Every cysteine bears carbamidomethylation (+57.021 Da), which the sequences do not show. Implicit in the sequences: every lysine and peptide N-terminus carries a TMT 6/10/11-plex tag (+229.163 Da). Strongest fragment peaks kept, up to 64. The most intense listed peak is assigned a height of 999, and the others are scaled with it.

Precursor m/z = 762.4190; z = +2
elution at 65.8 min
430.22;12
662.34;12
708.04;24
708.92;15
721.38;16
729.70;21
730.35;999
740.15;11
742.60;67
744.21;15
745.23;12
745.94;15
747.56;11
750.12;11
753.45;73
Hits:
  AETM(ox)TVSSLAIR - 0.60
Identified fragments: prec-H2O++ = 753.45

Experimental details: Species of origin: Mus musculus. Proteins were digested with trypsin. Ions fragmented via CID. The fragment scans are low resolution (about ±0.5 m/z).